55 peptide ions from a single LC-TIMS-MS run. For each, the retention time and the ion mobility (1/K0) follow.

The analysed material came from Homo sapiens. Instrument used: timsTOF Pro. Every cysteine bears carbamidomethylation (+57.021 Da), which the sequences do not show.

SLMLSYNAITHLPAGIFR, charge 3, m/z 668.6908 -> 1/K0 0.960, RT 89.5 min
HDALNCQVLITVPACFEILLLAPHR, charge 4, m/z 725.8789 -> 1/K0 0.978, RT 103.0 min
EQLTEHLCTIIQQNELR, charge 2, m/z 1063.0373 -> 1/K0 1.232, RT 66.5 min
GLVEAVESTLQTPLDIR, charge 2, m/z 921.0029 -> 1/K0 1.122, RT 98.0 min
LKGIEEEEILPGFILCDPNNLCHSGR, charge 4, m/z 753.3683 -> 1/K0 0.985, RT 80.8 min
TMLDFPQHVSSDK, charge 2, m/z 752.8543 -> 1/K0 1.035, RT 45.6 min
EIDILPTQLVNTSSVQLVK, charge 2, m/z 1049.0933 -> 1/K0 1.233, RT 91.8 min
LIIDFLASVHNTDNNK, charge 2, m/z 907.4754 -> 1/K0 1.203, RT 74.3 min
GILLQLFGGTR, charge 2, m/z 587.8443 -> 1/K0 0.912, RT 83.3 min
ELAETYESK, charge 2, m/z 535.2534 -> 1/K0 0.857, RT 24.6 min
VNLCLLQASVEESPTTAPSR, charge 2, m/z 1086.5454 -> 1/K0 1.240, RT 69.6 min
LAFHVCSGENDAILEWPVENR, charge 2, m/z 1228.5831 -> 1/K0 1.299, RT 77.6 min
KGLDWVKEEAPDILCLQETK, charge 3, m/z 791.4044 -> 1/K0 0.977, RT 72.9 min
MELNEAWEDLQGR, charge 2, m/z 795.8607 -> 1/K0 1.056, RT 68.9 min
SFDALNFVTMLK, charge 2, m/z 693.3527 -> 1/K0 0.968, RT 96.5 min
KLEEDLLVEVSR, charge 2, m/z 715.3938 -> 1/K0 1.005, RT 55.8 min
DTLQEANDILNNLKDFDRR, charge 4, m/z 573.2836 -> 1/K0 0.848, RT 84.6 min
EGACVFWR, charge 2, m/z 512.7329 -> 1/K0 0.837, RT 48.4 min
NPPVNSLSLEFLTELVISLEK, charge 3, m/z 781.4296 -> 1/K0 0.998, RT 114.4 min
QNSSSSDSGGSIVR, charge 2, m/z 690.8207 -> 1/K0 0.940, RT 17.0 min
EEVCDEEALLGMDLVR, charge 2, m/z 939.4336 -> 1/K0 1.126, RT 81.6 min
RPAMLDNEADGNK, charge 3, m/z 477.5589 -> 1/K0 0.764, RT 21.8 min
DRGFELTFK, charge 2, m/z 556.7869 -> 1/K0 0.880, RT 50.3 min
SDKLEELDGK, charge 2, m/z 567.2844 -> 1/K0 0.880, RT 25.5 min
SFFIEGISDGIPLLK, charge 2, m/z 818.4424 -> 1/K0 1.074, RT 100.3 min
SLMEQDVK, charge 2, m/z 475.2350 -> 1/K0 0.834, RT 27.8 min
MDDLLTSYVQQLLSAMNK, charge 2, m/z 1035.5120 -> 1/K0 1.213, RT 112.0 min
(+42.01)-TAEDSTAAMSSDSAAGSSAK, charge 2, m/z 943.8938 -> 1/K0 1.234, RT 36.8 min
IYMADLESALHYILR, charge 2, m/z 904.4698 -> 1/K0 1.214, RT 101.3 min
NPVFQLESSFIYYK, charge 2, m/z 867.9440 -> 1/K0 1.114, RT 86.2 min
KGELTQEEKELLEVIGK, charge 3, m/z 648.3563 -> 1/K0 0.910, RT 70.0 min
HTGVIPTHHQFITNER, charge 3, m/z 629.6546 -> 1/K0 0.884, RT 27.8 min
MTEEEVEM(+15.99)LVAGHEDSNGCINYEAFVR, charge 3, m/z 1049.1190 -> 1/K0 1.060, RT 79.9 min
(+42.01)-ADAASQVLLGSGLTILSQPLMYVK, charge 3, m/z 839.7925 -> 1/K0 1.100, RT 114.4 min
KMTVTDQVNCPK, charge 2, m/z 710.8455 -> 1/K0 0.983, RT 25.1 min
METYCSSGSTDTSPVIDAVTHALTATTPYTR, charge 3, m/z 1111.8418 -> 1/K0 1.087, RT 92.1 min
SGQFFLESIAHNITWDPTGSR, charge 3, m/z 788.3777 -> 1/K0 0.927, RT 89.9 min
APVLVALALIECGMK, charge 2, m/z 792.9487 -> 1/K0 1.053, RT 103.7 min
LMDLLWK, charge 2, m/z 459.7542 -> 1/K0 0.789, RT 72.0 min
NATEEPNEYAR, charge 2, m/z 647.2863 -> 1/K0 0.947, RT 22.4 min
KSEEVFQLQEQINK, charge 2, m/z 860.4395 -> 1/K0 1.079, RT 46.0 min
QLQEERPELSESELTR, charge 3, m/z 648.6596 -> 1/K0 0.860, RT 43.1 min
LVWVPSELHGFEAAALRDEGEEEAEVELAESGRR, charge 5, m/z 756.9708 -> 1/K0 1.032, RT 86.0 min
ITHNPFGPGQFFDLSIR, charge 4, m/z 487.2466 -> 1/K0 0.814, RT 69.3 min
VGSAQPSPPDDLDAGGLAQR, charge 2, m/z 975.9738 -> 1/K0 1.142, RT 49.9 min
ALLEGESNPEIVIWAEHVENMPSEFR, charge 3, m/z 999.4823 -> 1/K0 1.048, RT 96.4 min
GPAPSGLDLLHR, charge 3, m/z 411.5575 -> 1/K0 0.760, RT 48.0 min
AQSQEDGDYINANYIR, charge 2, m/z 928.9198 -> 1/K0 1.100, RT 49.2 min
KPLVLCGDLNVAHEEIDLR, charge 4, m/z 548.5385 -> 1/K0 0.872, RT 63.2 min
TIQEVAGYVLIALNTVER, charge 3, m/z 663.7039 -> 1/K0 0.964, RT 107.3 min
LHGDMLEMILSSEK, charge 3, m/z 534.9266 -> 1/K0 0.849, RT 75.0 min
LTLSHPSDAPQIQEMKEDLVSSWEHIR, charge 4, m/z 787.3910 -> 1/K0 1.014, RT 77.9 min
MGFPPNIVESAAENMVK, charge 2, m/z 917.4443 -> 1/K0 1.180, RT 85.9 min
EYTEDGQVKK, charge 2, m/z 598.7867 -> 1/K0 0.882, RT 10.9 min
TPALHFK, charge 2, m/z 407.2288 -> 1/K0 0.773, RT 25.8 min